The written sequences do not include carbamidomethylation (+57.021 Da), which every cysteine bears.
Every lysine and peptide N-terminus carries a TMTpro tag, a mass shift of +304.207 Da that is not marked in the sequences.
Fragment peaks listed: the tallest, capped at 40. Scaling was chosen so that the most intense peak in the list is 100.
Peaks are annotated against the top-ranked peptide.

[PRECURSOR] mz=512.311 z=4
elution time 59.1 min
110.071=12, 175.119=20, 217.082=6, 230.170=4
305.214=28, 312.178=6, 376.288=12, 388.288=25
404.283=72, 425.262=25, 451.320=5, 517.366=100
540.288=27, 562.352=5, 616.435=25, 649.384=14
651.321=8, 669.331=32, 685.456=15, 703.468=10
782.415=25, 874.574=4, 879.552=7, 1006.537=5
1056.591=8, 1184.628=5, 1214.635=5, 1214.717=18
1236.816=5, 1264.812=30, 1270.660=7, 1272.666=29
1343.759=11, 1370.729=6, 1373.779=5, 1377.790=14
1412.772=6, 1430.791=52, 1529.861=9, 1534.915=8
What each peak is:
175.119,y1 +R
312.178,y2 +H
425.262,y3 +L
540.288,y4 +D
669.331,y5 +E
782.415,y6 +L
1214.717,y7 +K
1343.759,y8 +E
1430.791,y9 +S
1529.861,y10 +V
404.283,b1 +V
517.366,b2 +L
616.435,b3 +V
703.468,b4 +S
1264.812,b6 +EK
651.321,y5-18
1412.772,y9-18
685.456,b4-18
376.288,a1
1236.816,a6
217.082,int. SE
562.352,int. EK
649.384,int. SEK
110.071,H immonium
305.214,whole tag
Best hit: VLVSEKLEDLHR (high, 99%)
Mods: only the fixed ones
Elemental formula: C79[13C]14H158N20[15N]4O26
Share of listed intensity explained: 81%
Organism: Rattus norvegicus
Residues whose order the peaks leave open: none

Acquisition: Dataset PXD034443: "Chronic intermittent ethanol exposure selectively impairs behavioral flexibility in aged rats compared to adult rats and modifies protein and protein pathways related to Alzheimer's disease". The sample was taken from Rattus norvegicus. Conditions of this sample: material: hippocampus; time: aged (70 weeks old at start); tmt mix: ethanol gavage and water gavage rats; fraction: 8. Digestion was done with trypsin. Source instrument: Q Exactive HF.